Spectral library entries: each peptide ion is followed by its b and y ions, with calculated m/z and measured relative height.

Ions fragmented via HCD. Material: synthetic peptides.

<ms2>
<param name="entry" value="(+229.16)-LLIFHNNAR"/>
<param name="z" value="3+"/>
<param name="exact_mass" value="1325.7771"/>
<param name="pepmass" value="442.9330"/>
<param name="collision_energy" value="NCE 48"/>
<mz_array>175.119 246.156 306.154 343.254 360.199 456.338 474.242 569.422 611.301 716.491 758.369</mz_array>
<intensity_array>2000 600 300 10000 600 5801 1500 800 400 100 100</intensity_array>
<ann>"y1" "y2" "y5++" "b1" "y3" "b2" "y4" "b3" "y5" "b4" "y6"</ann>
</ms2>

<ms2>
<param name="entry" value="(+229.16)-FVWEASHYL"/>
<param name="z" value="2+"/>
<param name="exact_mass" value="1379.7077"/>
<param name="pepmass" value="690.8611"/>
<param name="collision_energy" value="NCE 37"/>
<mz_array>295.165 377.239 432.224 476.307 519.256 543.782 590.293 625.314 662.386 791.429 862.466 949.498 1086.557</mz_array>
<intensity_array>1400 2600 1500 4700 400 1700 200 400 3201 6401 7002 10000 200</intensity_array>
<ann>"y2" "b1" "y3" "b2" "y4" "b7++" "y5" "b8++" "b3" "b4" "b5" "b6" "b7"</ann>
</ms2>

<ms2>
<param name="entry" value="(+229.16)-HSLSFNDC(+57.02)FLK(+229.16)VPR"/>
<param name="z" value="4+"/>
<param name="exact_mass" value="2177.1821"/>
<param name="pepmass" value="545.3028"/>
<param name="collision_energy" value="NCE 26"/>
<mz_array>175.119 184.118 227.634 272.172 284.176 327.692 364.753 367.229 371.240 383.565 401.226 421.295 454.261 458.248 459.922 494.829 508.945 515.761 537.955 567.345 574.844 595.777 603.324 632.358 654.377 689.379 762.913 801.446 806.429 862.971 915.489 1030.516</mz_array>
<intensity_array>200 300 1200 1600 2300 3701 800 1400 500 200 600 1400 3301 1200 300 2500 900 1899 400 2000 4500 400 500 6099 3101 10000 4500 800 9102 300 200 200</intensity_array>
<ann>"y1" "b1++" "b2++" "y2" "b3++" "b4++" "y4++" "b1" "y3" "y7+++" "b5++" "y5++" "b2" "b6++" "y9+++" "y6++" "y10+++" "b7++" "y11+++" "b3" "y7++" "b8++" "b11+++" "y8++" "b4" "y9++" "y10++" "b5" "y11++" "y12++" "b6" "b7"</ann>
</ms2>

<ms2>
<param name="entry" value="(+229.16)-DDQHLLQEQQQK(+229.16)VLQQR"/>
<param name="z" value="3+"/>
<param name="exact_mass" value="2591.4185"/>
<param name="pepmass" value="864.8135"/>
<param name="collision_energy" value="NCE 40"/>
<mz_array>175.119 303.178 345.197 363.174 419.716 431.236 460.224 476.258 540.288 544.320 588.283 604.809 643.389 692.915 725.342 757.436 821.465 838.426 878.007 934.549 951.510 1000.646 1003.079 1081.602 1128.705 1145.631 1208.611 1256.764 1384.822 1513.865 1641.923</mz_array>
<intensity_array>5400 1200 2700 6899 2700 1300 10000 1000 700 2100 9702 800 2100 900 8501 500 900 4500 900 700 2100 1200 600 700 700 500 1100 900 600 900 900</intensity_array>
<ann>"y1" "y2" "b1" "b4++" "b5++" "y3" "b2" "b6++" "b7++" "y4" "b3" "b8++" "y5" "y9++" "b4" "y10++" "y11++" "b5" "y12++" "y13++" "b6" "y6" "y14++" "b14++" "y7" "b15++" "b8" "y8" "y9" "y10" "y11"</ann>
</ms2>

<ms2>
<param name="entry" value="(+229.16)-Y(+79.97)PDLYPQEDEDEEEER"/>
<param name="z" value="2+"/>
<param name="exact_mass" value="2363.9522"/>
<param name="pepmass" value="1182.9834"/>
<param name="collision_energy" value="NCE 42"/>
<mz_array>175.119 304.162 433.204 473.200 562.247 570.253 685.280 691.289 798.364 806.316 935.359 961.427 1050.386 1179.428 1404.540 1567.603 1680.687 1892.767</mz_array>
<intensity_array>5400 4700 2000 9102 2100 300 10000 5601 1801 1200 2800 1500 1000 300 2200 400 900 300</intensity_array>
<ann>"y1" "y2" "y3" "b1" "y4" "b2" "b3" "y5" "b4" "y6" "y7" "b5" "y8" "y9" "y11" "y12" "y13" "y15"</ann>
</ms2>

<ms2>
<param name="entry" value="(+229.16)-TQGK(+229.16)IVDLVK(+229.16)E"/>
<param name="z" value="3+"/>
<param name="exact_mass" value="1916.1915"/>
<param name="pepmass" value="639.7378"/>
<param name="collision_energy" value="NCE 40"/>
<mz_array>331.218 437.282 459.276 493.824 505.318 516.298 543.358 600.871 604.387 657.413 701.458 706.948 717.471 729.968 793.998 832.498 873.556 931.566 986.640 1200.735</mz_array>
<intensity_array>1899 2400 1200 1801 3000 500 1500 10000 1600 2100 200 1100 3401 500 700 1801 600 1200 200 600</intensity_array>
<ann>"b1" "b4++" "b2" "b5++" "y2" "b3" "b6++" "b7++" "y3" "b8++" "y8++" "b9++" "y4" "y9++" "y10++" "y5" "b4" "y6" "b5" "b7"</ann>
</ms2>

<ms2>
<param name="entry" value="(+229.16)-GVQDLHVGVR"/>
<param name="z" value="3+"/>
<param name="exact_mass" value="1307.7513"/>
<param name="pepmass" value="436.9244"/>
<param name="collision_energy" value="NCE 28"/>
<mz_array>175.119 284.172 331.209 340.714 386.260 430.277 440.248 489.782 514.319 518.293 567.336 567.827 629.346 742.430</mz_array>
<intensity_array>909 6362 4243 7578 909 8184 4546 606 606 606 3030 303 10000 3635</intensity_array>
<ann>"y1" "y5++" "y3" "y6++" "b2" "y4" "b6++" "b7++" "b3" "b8++" "y5" "b9++" "b4" "b5"</ann>
</ms2>

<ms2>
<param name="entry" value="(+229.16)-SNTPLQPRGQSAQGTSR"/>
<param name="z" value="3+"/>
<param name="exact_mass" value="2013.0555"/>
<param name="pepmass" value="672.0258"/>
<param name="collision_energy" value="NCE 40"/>
<mz_array>175.119 262.151 317.202 363.199 420.220 431.245 532.293 548.279 562.325 572.794 619.316 629.346 636.824 654.865 698.381 706.348 733.899 741.892 742.430 792.416 797.929 826.439 834.406 849.438 870.488 876.963 891.428 920.479 1144.582</mz_array>
<intensity_array>4651 698 1395 465 1163 2559 10000 698 698 1395 1860 233 465 698 2094 1860 2325 2791 6514 930 1860 1860 698 1628 2791 698 4651 2094 233</intensity_array>
<ann>"y1" "y2" "b1" "y3" "y4" "b2" "b3" "y5" "b8++" "y11++" "y6" "b4" "y12++" "b10++" "b11++" "y7" "b12++" "y14++" "b5" "y15++" "b13++" "b14++" "y8" "y16++" "b6" "b15++" "y9" "b16++" "y11"</ann>
</ms2>

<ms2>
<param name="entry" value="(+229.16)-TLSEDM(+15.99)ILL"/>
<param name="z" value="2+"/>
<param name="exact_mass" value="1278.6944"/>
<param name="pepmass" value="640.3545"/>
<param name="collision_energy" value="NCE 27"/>
<mz_array>132.102 245.186 444.302 531.334 660.377 775.404 922.439 1035.523 1148.607</mz_array>
<intensity_array>200 3301 400 600 600 2100 10000 6802 300</intensity_array>
<ann>"y1" "y2" "b2" "b3" "b4" "b5" "b6" "b7" "b8"</ann>
</ms2>

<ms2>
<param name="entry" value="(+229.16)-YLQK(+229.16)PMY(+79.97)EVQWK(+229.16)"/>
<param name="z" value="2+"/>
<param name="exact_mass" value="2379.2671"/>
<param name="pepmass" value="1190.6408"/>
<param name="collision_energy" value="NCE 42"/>
<mz_array>376.276 393.234 506.318 562.355 610.367 634.376 690.414 731.882 789.482 796.403 845.938 918.525 991.634 1219.727 1389.648</mz_array>
<intensity_array>7798 10000 6201 6499 800 7202 3401 300 1899 1000 400 700 4099 500 700</intensity_array>
<ann>"y1" "b1" "b2" "y2" "b6++" "b3" "y3" "b7++" "y4" "b8++" "b9++" "y5" "b4" "b6" "y8"</ann>
</ms2>

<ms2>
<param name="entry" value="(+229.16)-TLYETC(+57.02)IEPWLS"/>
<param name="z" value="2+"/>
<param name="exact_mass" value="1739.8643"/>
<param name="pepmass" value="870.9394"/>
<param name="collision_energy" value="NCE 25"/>
<mz_array>219.134 331.218 405.213 444.302 502.266 607.365 631.309 736.408 837.456</mz_array>
<intensity_array>1600 700 1000 1700 10000 2700 300 4900 4099</intensity_array>
<ann>"y2" "b1" "y3" "b2" "y4" "b3" "y5" "b4" "b5"</ann>
</ms2>

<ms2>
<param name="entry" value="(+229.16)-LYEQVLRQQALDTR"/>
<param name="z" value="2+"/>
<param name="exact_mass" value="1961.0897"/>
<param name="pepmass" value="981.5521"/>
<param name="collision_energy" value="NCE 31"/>
<mz_array>175.119 276.167 343.254 391.194 506.318 635.360 664.376 763.419 843.972 862.487 1686.938</mz_array>
<intensity_array>597 10000 298 149 149 298 298 149 448 149 448</intensity_array>
<ann>"y1" "y2" "b1" "y3" "b2" "b3" "y11++" "b4" "b12++" "b5" "b12"</ann>
</ms2>